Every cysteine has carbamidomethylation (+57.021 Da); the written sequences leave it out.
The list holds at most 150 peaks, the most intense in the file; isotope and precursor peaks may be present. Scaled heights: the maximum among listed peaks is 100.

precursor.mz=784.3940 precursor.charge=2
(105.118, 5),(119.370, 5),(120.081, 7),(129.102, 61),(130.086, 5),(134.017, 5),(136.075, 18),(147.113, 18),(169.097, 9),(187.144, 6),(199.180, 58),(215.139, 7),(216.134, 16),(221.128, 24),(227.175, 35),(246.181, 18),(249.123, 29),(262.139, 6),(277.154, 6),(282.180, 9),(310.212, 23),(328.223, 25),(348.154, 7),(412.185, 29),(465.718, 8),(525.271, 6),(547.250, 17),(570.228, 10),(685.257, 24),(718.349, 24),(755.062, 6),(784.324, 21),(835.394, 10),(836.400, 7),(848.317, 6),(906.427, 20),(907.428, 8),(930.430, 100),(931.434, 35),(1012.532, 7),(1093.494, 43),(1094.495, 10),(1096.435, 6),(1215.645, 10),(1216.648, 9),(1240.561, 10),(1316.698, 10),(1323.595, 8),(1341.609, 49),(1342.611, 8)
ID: IITFYPDGHYDVK
Confidence in the match: 0.99
Modified residues: none; Calculated monoisotopic mass: 1566.7718 Da; Precursor mass error: +1.0 ppm; Bond coverage: 7 of 12; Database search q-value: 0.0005; Residues the ladder does not order: P6-D7, G8-D11
Peak labels:
120.081 → Imm-F
129.102 → y1-H2O
130.086 → y1-NH3
136.075 → Imm-Y
147.113 → y1
187.144 → internal IT-CO
199.180 → a2
215.139 → internal IT
221.128 → internal TF-CO
227.175 → b2
246.181 → y2
249.123 → internal TF
310.212 → b3-H2O
328.223 → b3
412.185 → internal TFY
465.718 → y8^2+
525.271 → internal ITFY
547.250 → y9^2+
570.228 → internal PDGHY
685.257 → internal PDGHYD
718.349 → y6
930.430 → y8
931.434 → y8 isotope
1093.494 → y9
1094.495 → y9 isotope
1240.561 → y10
1323.595 → y11-H2O
1341.609 → y11
1342.611 → y11 isotope

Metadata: Source organism: Nautilia sp. PV-1. Experimental condition: strain: PV-1; material: cells; genome: NZ_CP026530. Peptides were produced with trypsin as the protease. Spectra from Q Exactive HF.